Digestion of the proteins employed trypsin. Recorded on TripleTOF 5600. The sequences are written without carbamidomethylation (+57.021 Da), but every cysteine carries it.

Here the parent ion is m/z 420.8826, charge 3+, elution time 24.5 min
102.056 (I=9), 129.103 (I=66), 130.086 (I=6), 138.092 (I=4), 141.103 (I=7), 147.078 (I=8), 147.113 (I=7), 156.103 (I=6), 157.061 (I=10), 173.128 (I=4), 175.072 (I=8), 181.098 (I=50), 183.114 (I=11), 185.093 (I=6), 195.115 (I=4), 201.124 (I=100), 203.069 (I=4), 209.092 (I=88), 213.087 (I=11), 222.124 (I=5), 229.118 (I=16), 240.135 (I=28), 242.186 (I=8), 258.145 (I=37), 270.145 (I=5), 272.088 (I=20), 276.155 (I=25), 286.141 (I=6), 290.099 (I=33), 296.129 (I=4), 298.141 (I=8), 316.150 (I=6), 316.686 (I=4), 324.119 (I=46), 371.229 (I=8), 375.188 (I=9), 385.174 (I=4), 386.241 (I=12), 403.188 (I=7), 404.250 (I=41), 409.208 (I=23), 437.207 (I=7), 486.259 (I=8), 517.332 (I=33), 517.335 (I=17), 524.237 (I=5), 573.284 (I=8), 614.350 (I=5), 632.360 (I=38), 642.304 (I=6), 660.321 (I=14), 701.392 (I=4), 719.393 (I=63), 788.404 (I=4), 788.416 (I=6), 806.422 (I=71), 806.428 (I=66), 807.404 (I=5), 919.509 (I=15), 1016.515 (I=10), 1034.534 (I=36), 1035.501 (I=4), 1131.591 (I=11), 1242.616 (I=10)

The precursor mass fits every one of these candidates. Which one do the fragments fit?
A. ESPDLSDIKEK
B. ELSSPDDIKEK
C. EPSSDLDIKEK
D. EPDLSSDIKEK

Option D: EPDLSSDIKEK.

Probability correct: 99%
Annotation: a1 102.06, y1-H2O 129.10, y1-NH3 130.09, SS-CO internal 147.08, y1 147.11, SS-H2O internal 157.06, LS-CO internal 173.13, SS internal 175.07, LS-H2O internal 183.11, PD-CO internal 185.09, LS internal 201.12, b2-H2O 209.09, PD internal 213.09, DL internal 229.12, IK internal 242.19, y2-H2O 258.15, SSD-H2O internal 272.09, y2 276.16, SSD internal 290.10, DLS-H2O internal 298.14, DLS internal 316.15, y5^2 316.69, b3-H2O 324.12, IKE internal 371.23, y3-H2O 386.24, y3 404.25, b4-H2O 437.21, DIKE internal 486.26, y4 517.34, b5-H2O 524.24, y5-H2O 614.35, y5 632.36, y6 719.39, y7-H2O 788.42, y7 806.43, y8 919.51, y9-H2O 1016.52, y9 1034.53, y10 1131.59